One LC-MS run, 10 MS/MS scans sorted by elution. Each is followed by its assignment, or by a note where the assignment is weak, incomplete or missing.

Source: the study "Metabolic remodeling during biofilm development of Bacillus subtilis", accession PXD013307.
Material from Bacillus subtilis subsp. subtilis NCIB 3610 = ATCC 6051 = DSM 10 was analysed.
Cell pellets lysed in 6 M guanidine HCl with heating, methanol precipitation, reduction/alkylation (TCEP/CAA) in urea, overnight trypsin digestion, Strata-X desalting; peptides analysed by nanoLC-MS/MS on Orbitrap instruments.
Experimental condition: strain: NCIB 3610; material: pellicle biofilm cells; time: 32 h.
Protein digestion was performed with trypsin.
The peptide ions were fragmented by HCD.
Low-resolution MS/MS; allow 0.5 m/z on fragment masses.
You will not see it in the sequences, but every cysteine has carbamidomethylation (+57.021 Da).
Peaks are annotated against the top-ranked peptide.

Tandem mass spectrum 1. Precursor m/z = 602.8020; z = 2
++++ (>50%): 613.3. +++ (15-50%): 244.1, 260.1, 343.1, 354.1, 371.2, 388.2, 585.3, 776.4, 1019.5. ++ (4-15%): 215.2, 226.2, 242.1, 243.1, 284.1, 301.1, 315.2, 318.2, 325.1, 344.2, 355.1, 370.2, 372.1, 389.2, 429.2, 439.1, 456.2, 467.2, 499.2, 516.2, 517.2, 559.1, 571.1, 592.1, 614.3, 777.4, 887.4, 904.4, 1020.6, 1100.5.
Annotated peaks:
613.3 → y5
776.4 → y6
371.2 → y3-NH3
1019.5 → y8
260.1 → y2
388.2 → y3
614.3 → y5 isotope
370.2 → y3-H2O
429.2 → b4
301.1 → b3
284.1 → b3-NH3
887.4 → y7-NH3
1020.6 → y8 isotope
242.1 → y2-H2O
777.4 → y6 isotope
516.2 → y4
372.1 → y3-NH3 isotope
592.1 → b5
499.2 → y4-NH3
904.4 → y7
Sequence: NADQYPQQIK [firm]
PTMs: none
Monoisotopic mass: 1203.5884 Da
Explained intensity: 60%
Backbone bonds with an ion: 7 of 9
Protein: Uncharacterized protein YwcH (ywcH, P39606)
Residues: 127-136
Measured neutral mass: 1203.589 Da

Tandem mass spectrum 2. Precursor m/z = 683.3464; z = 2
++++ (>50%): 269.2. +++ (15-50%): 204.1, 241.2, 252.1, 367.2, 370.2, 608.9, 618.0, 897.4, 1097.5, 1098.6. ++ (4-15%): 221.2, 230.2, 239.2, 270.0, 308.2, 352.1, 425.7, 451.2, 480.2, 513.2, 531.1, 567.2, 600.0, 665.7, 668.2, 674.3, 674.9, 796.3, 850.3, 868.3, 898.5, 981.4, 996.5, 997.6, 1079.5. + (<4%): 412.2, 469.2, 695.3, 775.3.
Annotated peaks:
269.2 → b2
1097.5 → y10
367.2 → y3
204.1 → y2
370.2 → b3
608.9 → y11-H2O²⁺
897.4 → y8
1098.6 → y10 isotope
241.2 → a2
618.0 → y11²⁺
996.5 → y9
674.3 → precursor-H2O²⁺
352.1 → b3-H2O
567.2 → y5
668.2 → y6
480.2 → y4
1079.5 → y10-H2O
868.3 → b8-H2O
898.5 → y8 isotope
997.6 → y9 isotope
981.4 → b9-H2O
451.2 → b4-H2O
796.3 → y7
469.2 → b4
Sequence: MHTVTQTSLYGK [firm]
PTMs: none
Monoisotopic mass: 1364.6758 Da
Explained intensity: 79%
Backbone bonds with an ion: 10 of 11
Protein: Ornithine carbamoyltransferase (argF, P18186)
Residues: 1-12
Measured neutral mass: 1364.678 Da

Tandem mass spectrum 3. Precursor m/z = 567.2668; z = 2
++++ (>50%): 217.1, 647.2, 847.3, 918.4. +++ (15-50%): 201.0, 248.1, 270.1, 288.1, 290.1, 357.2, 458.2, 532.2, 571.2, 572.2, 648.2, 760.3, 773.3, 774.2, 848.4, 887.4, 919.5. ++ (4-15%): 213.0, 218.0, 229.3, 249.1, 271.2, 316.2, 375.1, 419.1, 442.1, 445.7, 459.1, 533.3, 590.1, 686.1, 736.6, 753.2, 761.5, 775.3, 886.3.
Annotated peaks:
248.1 → b2
571.2 → y5
458.2 → y4
773.3 → y7 or b7
886.3 → y8
Sequence: SCISDIPGER [good]
PTMs: only the fixed ones
Monoisotopic mass: 1132.5183 Da
Explained intensity: 12%
Backbone bonds with an ion: 3 of 9
Protein: Polyketide synthase PksM (pksM, P40872)
Residues: 3559-3568
Measured neutral mass: 1132.519 Da

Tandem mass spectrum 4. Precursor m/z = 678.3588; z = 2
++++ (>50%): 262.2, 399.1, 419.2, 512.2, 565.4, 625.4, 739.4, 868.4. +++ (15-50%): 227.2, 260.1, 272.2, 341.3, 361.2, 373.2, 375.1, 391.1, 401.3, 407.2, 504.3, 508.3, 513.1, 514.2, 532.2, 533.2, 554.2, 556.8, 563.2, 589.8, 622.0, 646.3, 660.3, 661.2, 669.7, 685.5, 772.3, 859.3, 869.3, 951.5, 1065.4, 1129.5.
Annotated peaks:
262.2 → y2
512.2 → y4
399.1 → y3
565.4 → y9²⁺
625.4 → y5
868.4 → y7
739.4 → y6
227.2 → b2
508.3 → y8²⁺
341.3 → b3
1129.5 → y9
622.0 → y10²⁺
869.3 → y7 isotope
513.1 → y4 isotope
361.2 → y6-H2O²⁺
Sequence: LLNM(+15.99)ENILHSR [firm]
PTMs: oxidation on M4
Monoisotopic mass: 1354.7027 Da
Explained intensity: 48%
Backbone bonds with an ion: 9 of 10
Protein: Negative regulator of genetic competence ClpC/MecB (clpC, P37571)
Residues: 499-509
Measured neutral mass: 1354.703 Da

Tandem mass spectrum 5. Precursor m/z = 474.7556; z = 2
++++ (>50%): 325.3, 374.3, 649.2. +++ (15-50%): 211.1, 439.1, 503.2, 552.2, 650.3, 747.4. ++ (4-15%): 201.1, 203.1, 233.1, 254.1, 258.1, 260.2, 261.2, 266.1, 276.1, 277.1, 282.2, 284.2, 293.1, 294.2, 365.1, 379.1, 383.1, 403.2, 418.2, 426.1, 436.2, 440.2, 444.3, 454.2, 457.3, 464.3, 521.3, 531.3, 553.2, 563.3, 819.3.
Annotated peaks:
325.3 → y5²⁺
649.2 → y5
439.1 → y3
650.3 → y5 isotope
552.2 → y4
276.1 → y2
258.1 → y2-H2O
379.1 → b4-H2O
440.2 → y3 isotope
553.2 → y4 isotope
282.2 → b3-H2O
819.3 → y7
Sequence: EGLPLYEK [firm]
PTMs: none
Monoisotopic mass: 947.4964 Da
Explained intensity: 55%
Backbone bonds with an ion: 5 of 7
Protein: Uncharacterized N-acetyltransferase YitH (yitH, O06743)
Residues: 108-115
Measured neutral mass: 947.497 Da

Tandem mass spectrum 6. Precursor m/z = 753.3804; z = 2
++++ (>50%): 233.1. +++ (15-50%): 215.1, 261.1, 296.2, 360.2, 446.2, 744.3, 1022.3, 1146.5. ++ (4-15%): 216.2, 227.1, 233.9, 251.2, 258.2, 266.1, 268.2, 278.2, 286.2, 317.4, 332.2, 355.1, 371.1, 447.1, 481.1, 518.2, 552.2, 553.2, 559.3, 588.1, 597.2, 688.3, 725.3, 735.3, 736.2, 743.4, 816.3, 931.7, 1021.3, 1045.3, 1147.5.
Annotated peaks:
233.1 → a2
261.1 → b2
1146.5 → y10
360.2 → b3
744.3 → precursor-H2O²⁺
446.2 → y4
559.3 → y5
1147.5 → y10 isotope
317.4 → y3
688.3 → y6
332.2 → a3
Sequence: M(+15.99)IVTNDQELEGLK [firm]
PTMs: oxidation on M1
Monoisotopic mass: 1504.7443 Da
Explained intensity: 53%
Backbone bonds with an ion: 6 of 12
Protein: Methionine aminopeptidase 2 (mapB, O34484)
Residues: 1-13
Measured neutral mass: 1504.746 Da

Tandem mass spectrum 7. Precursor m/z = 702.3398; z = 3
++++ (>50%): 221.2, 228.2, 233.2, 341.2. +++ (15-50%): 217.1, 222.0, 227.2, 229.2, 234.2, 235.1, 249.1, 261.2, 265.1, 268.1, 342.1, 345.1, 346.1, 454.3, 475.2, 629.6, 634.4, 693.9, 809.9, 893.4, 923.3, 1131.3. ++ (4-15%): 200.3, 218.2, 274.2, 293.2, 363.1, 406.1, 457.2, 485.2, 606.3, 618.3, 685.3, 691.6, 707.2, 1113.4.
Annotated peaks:
233.2 → a2
693.9 → y12²⁺
346.1 → y3-NH3
923.3 → y16²⁺
217.1 → y2-NH3
261.2 → b2
345.1 → y3-H2O
363.1 → y3
606.3 → b5
Sequence: IFSEEISEQHNLDSIESK [good]
PTMs: none
Monoisotopic mass: 2103.9960 Da
Explained intensity: 24%
Backbone bonds with an ion: 4 of 17
Protein: L-rhamnose isomerase (rhaA, O05264)
Residues: 210-227
Measured neutral mass: 2103.998 Da

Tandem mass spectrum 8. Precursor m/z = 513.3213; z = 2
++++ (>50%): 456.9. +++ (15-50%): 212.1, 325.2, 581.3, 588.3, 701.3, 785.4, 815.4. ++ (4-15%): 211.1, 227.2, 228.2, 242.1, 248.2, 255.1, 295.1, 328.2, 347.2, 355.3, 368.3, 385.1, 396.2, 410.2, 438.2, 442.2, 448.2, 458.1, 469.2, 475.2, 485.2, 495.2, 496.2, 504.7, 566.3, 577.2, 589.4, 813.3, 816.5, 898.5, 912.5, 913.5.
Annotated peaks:
456.9 → y8²⁺
815.4 → y7
588.3 → y5
325.2 → b3
701.3 → y6
912.5 → y8
475.2 → y4
248.2 → y2
458.1 → y4-NH3
211.1 → b2
816.5 → y7 isotope
347.2 → y3
913.5 → y8 isotope
438.2 → b4
410.2 → a4
589.4 → y5 isotope
Sequence: LPNIIQVTK [firm]
PTMs: none
Monoisotopic mass: 1024.6281 Da
Explained intensity: 55%
Backbone bonds with an ion: 7 of 8
Protein: Probable L-serine dehydratase, beta chain (sdaAB, O34635)
Residues: 209-217
Measured neutral mass: 1024.628 Da

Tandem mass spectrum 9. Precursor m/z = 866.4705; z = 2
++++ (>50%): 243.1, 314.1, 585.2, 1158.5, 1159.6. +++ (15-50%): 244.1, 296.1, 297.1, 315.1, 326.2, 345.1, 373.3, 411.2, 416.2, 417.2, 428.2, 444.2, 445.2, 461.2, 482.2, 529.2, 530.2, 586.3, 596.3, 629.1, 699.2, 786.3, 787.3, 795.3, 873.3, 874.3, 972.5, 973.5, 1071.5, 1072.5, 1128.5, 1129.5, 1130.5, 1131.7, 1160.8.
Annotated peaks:
243.1 → b3
314.1 → b4
1158.5 → y11
585.2 → y5
972.5 → y9
444.2 → b5-NH3
873.3 → y8
297.1 → b4-NH3
373.3 → y3
461.2 → b5
428.2 → y8-H2O²⁺
699.2 → y6
786.3 → y7
1071.5 → y10
296.1 → b4-H2O
Sequence: NGAAFISVVSSNPDLLK [firm]
PTMs: none
Monoisotopic mass: 1730.9203 Da
Explained intensity: 46%
Backbone bonds with an ion: 11 of 16
Protein: Aminopeptidase AmpS (ampS, P39762)
Residues: 94-110
Measured neutral mass: 1730.926 Da

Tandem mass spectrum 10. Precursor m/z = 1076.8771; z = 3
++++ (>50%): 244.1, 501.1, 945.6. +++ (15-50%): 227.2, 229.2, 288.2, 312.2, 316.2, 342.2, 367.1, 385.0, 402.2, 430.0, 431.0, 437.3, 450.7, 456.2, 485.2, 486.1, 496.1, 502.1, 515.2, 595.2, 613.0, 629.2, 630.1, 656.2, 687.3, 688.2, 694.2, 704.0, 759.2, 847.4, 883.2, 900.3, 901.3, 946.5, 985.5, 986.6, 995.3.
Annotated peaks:
501.1 → b5-NH3
244.1 → y2
430.0 → b4-NH3
502.1 → b5-NH3 isotope
900.3 → b9
450.7 → b9²⁺
687.3 → y6
629.2 → b6-H2O
985.5 → y9
485.2 → y4
901.3 → b9 isotope
704.0 → b7
883.2 → b9-NH3
227.2 → y2-NH3
Sequence: QGM(+15.99)NAEGPVIIDVPVDYSDNINLASDKLPK [tentative]
Measured neutral mass: 3227.609 Da